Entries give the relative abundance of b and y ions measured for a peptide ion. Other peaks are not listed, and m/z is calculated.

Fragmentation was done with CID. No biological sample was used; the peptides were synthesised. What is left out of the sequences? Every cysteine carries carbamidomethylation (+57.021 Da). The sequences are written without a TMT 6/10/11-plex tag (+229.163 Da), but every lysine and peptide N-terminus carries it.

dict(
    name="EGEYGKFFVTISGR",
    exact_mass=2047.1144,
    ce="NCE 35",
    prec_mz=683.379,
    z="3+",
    ions=[(232.140, 2, "y2"), (267.156, 1, "y5++"), (319.172, 7, "y3"), (359.213, 18, "b1"), (416.234, 7, "b2"), (432.257, 5, "y4"), (533.304, 23, "y5"), (545.277, 44, "b3"), (561.813, 65, "b6++"), (632.373, 20, "y6"), (635.348, 78, "b7++"), (642.387, 11, "y9++"), (670.898, 26, "y10++"), (708.340, 64, "b4"), (752.430, 86, "y11++"), (758.416, 83, "b9++"), (765.362, 6, "b5"), (779.441, 24, "y7"), (808.940, 80, "b10++"), (816.951, 7, "y12++"), (845.462, 100, "y13++"), (865.482, 24, "b11++"), (908.998, 24, "b12++"), (926.509, 24, "y8"), (937.509, 71, "b13++"), (1340.789, 1, "y10")]
)

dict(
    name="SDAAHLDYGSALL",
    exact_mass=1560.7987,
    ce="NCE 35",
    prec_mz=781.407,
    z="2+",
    ions=[(412.727, 4, "b6++"), (432.229, 4, "b2"), (470.240, 13, "b7++"), (503.266, 2, "b3"), (551.772, 21, "b8++"), (574.303, 8, "b4"), (580.283, 30, "b9++"), (623.340, 26, "y6"), (659.317, 100, "b11++"), (711.362, 13, "b5"), (715.859, 92, "b12++"), (738.367, 4, "y7"), (824.446, 11, "b6"), (851.451, 2, "y8"), (939.473, 13, "b7"), (988.510, 4, "y9"), (1102.537, 8, "b8"), (1130.584, 2, "y11")]
)

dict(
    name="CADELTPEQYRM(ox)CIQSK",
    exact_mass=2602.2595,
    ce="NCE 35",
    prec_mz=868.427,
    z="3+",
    ions=[(576.265, 100, "b3"), (705.307, 25, "b4"), (729.873, 25, "y9++"), (818.392, 75, "b5"), (842.921, 25, "y11++"), (919.439, 50, "b6"), (1014.508, 75, "y14++"), (1145.535, 25, "b8")]
)

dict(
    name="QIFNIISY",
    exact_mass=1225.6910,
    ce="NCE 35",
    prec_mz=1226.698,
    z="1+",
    ions=[(358.229, 4, "b1"), (471.313, 11, "b2"), (618.381, 13, "b3"), (732.424, 53, "b4"), (845.508, 96, "b5"), (958.592, 100, "b6"), (1045.624, 48, "b7")]
)

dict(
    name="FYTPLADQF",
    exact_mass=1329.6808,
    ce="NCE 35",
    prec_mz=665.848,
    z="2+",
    ions=[(294.145, 9, "y2"), (377.239, 4, "b1"), (409.172, 21, "y3"), (480.209, 21, "y4"), (540.302, 19, "b2"), (641.350, 100, "b3"), (690.346, 55, "y6"), (738.402, 6, "b4"), (791.393, 9, "y7"), (851.486, 70, "b5"), (922.524, 100, "b6"), (954.457, 2, "y8"), (1037.551, 30, "b7"), (1165.609, 6, "b8")]
)

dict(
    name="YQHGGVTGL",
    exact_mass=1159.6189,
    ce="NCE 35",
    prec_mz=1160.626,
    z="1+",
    ions=[(393.234, 8, "b1"), (503.282, 2, "y6"), (521.292, 30, "b2"), (640.341, 24, "y7"), (658.351, 37, "b3"), (715.372, 28, "b4"), (768.400, 3, "y8"), (772.394, 44, "b5"), (871.462, 100, "b6"), (972.510, 24, "b7"), (1029.531, 29, "b8")]
)

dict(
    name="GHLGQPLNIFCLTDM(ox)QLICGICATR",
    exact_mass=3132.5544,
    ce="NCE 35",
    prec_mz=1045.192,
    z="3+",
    ions=[(424.251, 3, "b2"), (466.779, 6, "b7++"), (475.731, 4, "y8++"), (507.234, 26, "y4"), (523.801, 9, "b8++"), (532.273, 15, "y9++"), (537.335, 4, "b3"), (580.343, 12, "b9++"), (594.356, 3, "b4"), (596.302, 3, "y10++"), (620.318, 4, "y5"), (653.877, 6, "b10++"), (677.340, 35, "y6"), (722.415, 22, "b5"), (727.333, 3, "y12++"), (733.892, 6, "b11++"), (777.857, 3, "y13++"), (790.434, 3, "b12++"), (819.467, 4, "b6"), (834.399, 3, "y14++"), (837.371, 68, "y7"), (840.958, 13, "b13++"), (898.472, 21, "b14++"), (914.415, 7, "y15++"), (932.552, 16, "b7"), (950.455, 40, "y8"), (971.989, 19, "b15++"), (987.949, 6, "y16++"), (1063.539, 15, "y9"), (1092.561, 57, "b17++"), (1101.512, 1, "y18++"), (1149.103, 100, "b18++"), (1158.054, 3, "y19++"), (1159.678, 7, "b9"), (1191.597, 10, "y10"), (1206.581, 7, "y20++"), (1229.118, 43, "b19++"), (1257.629, 13, "b20++"), (1299.121, 12, "y22++"), (1306.747, 7, "b10"), (1314.171, 71, "b21++"), (1338.633, 16, "y11"), (1394.186, 19, "b22++"), (1429.705, 18, "b23++"), (1453.660, 16, "y12"), (1466.778, 1, "b11"), (1480.229, 26, "b24++"), (1554.707, 10, "y13"), (1579.862, 3, "b12"), (1667.791, 1, "y14"), (1795.936, 6, "b14"), (1974.890, 3, "y16")]
)

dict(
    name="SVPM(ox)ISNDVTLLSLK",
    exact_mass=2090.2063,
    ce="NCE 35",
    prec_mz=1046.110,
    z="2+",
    ions=[(317.202, 23, "b1"), (376.276, 38, "y1"), (416.271, 100, "b2"), (489.360, 23, "y2"), (513.323, 4, "b3"), (559.355, 12, "y8++"), (576.392, 77, "y3"), (660.359, 27, "b4"), (689.476, 42, "y4"), (773.443, 19, "b5"), (802.560, 19, "y5"), (838.479, 31, "y13++"), (860.475, 4, "b6"), (888.013, 12, "y14++"), (903.608, 35, "y6"), (974.518, 4, "b7"), (1002.676, 73, "y7"), (1089.545, 42, "b8"), (1117.703, 12, "y8"), (1188.613, 12, "b9"), (1231.746, 15, "y9"), (1289.661, 8, "b10"), (1318.778, 46, "y10"), (1402.745, 12, "b11"), (1431.862, 15, "y11"), (1515.829, 23, "b12"), (1602.861, 8, "b13"), (1675.950, 62, "y13")]
)

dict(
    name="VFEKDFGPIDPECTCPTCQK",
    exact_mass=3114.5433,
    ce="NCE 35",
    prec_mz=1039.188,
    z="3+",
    ions=[(376.276, 2, "y1"), (539.321, 12, "b5++"), (605.350, 1, "b3"), (612.855, 3, "b6++"), (641.366, 4, "b7++"), (642.291, 1, "y8++"), (664.365, 2, "y3"), (689.892, 2, "b8++"), (746.434, 7, "b9++"), (755.339, 6, "y10++"), (803.948, 100, "b10++"), (812.852, 1, "y11++"), (862.465, 12, "y5"), (916.995, 4, "b12++"), (917.920, 2, "y13++"), (946.431, 1, "y14++"), (997.011, 1, "b13++"), (1022.496, 3, "y6"), (1077.635, 3, "b5"), (1123.544, 3, "y7"), (1127.550, 3, "b15++"), (1224.703, 2, "b6"), (1281.724, 2, "b7"), (1283.574, 4, "y8"), (1394.163, 2, "y19++"), (1491.861, 3, "b9"), (1509.670, 29, "y10"), (1606.888, 6, "b10"), (1624.697, 1, "y11")]
)

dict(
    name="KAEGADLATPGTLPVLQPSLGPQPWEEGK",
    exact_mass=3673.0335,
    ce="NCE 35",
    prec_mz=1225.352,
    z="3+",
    ions=[(376.276, 1, "y1"), (433.297, 2, "y2"), (515.800, 8, "b6++"), (562.340, 4, "y3"), (572.342, 3, "b7++"), (587.428, 1, "b1"), (600.317, 2, "y8++"), (607.861, 4, "b8++"), (628.827, 2, "y9++"), (658.465, 9, "b2"), (685.369, 3, "y10++"), (691.382, 3, "y4"), (735.422, 3, "b11++"), (777.412, 41, "y12++"), (785.946, 8, "b12++"), (787.508, 2, "b3"), (841.441, 2, "y13++"), (842.488, 35, "b13++"), (877.462, 1, "y5"), (891.014, 3, "b14++"), (897.983, 4, "y14++"), (915.566, 2, "b5"), (940.548, 21, "b15++"), (974.514, 18, "y6"), (996.044, 25, "y16++"), (997.090, 18, "b16++"), (1030.593, 8, "b6"), (1052.586, 7, "y17++"), (1061.120, 71, "b17++"), (1102.573, 1, "y7"), (1109.646, 2, "b18++"), (1143.677, 5, "b7"), (1153.162, 5, "b19++"), (1180.147, 21, "y20++"), (1199.626, 17, "y8"), (1209.704, 6, "b20++"), (1214.714, 5, "b8"), (1238.215, 4, "b21++"), (1256.647, 32, "y9"), (1315.762, 31, "b9"), (1322.731, 1, "y23++"), (1350.771, 11, "b23++"), (1369.731, 4, "y10"), (1456.763, 4, "y11"), (1469.836, 1, "b11"), (1492.337, 3, "b25++"), (1553.816, 100, "y12"), (1556.858, 2, "b26++"), (1570.884, 5, "b12"), (1621.379, 2, "b27++"), (1649.890, 2, "b28++"), (1681.875, 10, "y13"), (1683.968, 30, "b13"), (1794.959, 6, "y14"), (1880.089, 5, "b15"), (1991.080, 18, "y16"), (1993.173, 6, "b16")]
)